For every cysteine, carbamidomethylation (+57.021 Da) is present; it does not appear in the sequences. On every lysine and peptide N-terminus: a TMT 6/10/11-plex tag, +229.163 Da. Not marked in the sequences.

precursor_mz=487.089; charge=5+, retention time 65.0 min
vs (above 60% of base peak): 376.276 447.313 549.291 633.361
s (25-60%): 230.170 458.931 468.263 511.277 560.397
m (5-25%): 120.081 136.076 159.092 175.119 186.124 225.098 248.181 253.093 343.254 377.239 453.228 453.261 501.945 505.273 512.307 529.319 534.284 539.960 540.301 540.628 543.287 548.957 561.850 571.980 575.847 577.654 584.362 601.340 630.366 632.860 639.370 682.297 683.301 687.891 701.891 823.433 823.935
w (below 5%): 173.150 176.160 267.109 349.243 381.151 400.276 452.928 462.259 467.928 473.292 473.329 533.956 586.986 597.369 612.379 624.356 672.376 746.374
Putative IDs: {"LGETYKDHENIIIAK": "99%"}
Modifications: only the fixed ones; Chemical formula: C102[13C]12H186N23[15N]3O31; Bond coverage: 13 of 14; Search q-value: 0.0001; From protein: Protein disulfide-isomerase (P4hb, P09103); Species: Mus musculus; Residues the ladder does not order: Y5-K6
Fragment ions:
ion	m/z
y(1)	376.276
y(2)	447.313
y(3)	560.397
b(1)	343.254
b(2)	400.276
b(3)	529.319
b(4)	630.366
b(6)^2+	575.847
b(7)^2+	633.361
b(8)^2+	701.891
b(8)^3+	468.263
b(9)^3+	511.277
b(10)^2+	823.433
b(10)^3+	549.291
b(11)^3+	586.986
y(9)-17^2+	632.860
b(7)-18^2+	624.356
DH-28 internal	225.098
DH internal	253.093
HE internal	267.109
HEN internal	381.151
KD internal	473.292
Y immonium	136.076
intact tag	230.170
b(10)^2+ isotope	823.935

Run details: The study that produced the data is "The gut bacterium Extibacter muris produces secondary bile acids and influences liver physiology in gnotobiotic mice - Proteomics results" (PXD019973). The biological material was derived from Mus musculus. Experimental condition: material: liver. Enzymatic digestion was performed using trypsin. The instrument was Q Exactive HF.